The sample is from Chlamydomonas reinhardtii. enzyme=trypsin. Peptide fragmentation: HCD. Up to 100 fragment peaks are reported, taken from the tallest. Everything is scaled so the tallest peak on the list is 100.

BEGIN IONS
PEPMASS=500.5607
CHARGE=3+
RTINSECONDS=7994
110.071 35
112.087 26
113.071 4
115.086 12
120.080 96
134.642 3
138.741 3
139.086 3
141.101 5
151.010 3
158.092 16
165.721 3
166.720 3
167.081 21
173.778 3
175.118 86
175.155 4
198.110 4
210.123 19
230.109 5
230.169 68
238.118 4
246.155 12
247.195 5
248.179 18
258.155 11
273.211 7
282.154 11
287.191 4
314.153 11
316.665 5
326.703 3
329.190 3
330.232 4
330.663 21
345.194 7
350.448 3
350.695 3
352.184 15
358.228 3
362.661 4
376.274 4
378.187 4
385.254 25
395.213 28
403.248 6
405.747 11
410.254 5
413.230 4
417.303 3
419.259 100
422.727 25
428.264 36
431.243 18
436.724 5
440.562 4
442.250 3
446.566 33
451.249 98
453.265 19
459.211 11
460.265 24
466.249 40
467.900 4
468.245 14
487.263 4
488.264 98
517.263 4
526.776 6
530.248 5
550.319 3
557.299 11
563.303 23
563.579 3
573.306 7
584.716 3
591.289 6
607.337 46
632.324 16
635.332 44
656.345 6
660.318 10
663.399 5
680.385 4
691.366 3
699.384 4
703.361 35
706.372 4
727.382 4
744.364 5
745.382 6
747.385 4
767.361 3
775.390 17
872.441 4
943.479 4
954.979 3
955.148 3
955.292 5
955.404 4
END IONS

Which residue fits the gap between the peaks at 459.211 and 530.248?
The two peaks differ by 71.037; this matches alanine (A), residue mass 71.037.

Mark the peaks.
mz,ion
175.118,y1
459.211,y3
230.109,y3(2+)
530.248,y4
314.153,y5(2+)
287.191,b1
431.243,b3
488.264,b4
635.332,b5
706.372,b6
158.092,y1-NH3
258.155,y2-CH4SO
395.213,y3-CH4SO
198.110,y3-CH4SO(2+)
466.249,y4-CH4SO
563.303,y5-CH4SO
282.154,y5-CH4SO(2+)
767.361,y7-H3PO4
413.230,b3-H2O
775.390,b7-H3PO4
872.441,b8-H3PO4
943.479,b9-H3PO4
403.248,a3
607.337,a5
467.900,parent-H3PO4(3+)
110.071,immonium H
112.087,immonium R-NH3
120.080,immonium F
230.169,cleaved tag

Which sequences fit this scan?
[+229.1629]-GGSGFAS[+79.9663]PAHM[+15.9949]R (confident)

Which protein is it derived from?
EF-hand domain-containing protein (CHLRE_17g718900v5, A0A2K3CQ62), residues 329 to 340.